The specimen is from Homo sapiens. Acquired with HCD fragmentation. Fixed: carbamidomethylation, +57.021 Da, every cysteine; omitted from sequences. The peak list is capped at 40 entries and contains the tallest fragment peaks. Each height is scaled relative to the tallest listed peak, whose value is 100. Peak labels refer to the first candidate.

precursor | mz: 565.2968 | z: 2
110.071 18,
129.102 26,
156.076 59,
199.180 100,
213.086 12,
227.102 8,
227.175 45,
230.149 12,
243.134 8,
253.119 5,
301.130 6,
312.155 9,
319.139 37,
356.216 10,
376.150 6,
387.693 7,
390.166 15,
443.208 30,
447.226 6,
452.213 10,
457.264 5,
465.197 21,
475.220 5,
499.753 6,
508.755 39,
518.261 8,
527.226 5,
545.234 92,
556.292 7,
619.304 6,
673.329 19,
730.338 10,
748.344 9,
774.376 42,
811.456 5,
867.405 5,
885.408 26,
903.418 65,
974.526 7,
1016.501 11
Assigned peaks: y1 +H at 156.076; y2 +Y at 319.139; y4 +PE at 545.234; y5 +K at 673.329; y6 +T at 774.376; y6 2+ at 387.693; y7 +E at 903.418; y7 2+ at 452.213; y8 +L at 1016.501; y8 2+ at 508.755; b2 +LL at 227.175; b3 +E at 356.216; b4 +T at 457.264; b7 +KPE at 811.456; b8 +Y at 974.526; y2-H2O at 301.130; y4-H2O at 527.226; y7-H2O at 885.408; y7-H2O 2+ at 443.208; y8-H2O 2+ at 499.753; a2 at 199.180; precursor-H2O 2+ at 556.292; PE internal at 227.102; TK internal at 230.149; LE internal at 243.134; PEY internal at 390.166; KPEY internal at 518.261; imm(H) at 110.071
Proposed sequence: LLETKPEYH [99%]
Elemental formula: C52H80N12O16
Precursor error: -2.2 ppm
Matched intensity: 85%
Bond coverage: 7 of 8
Protein match: KICSTOR complex protein ITFG2 (ITFG2, Q969R8)
Protein positions: 397-405
Observed mass: 1128.579 Da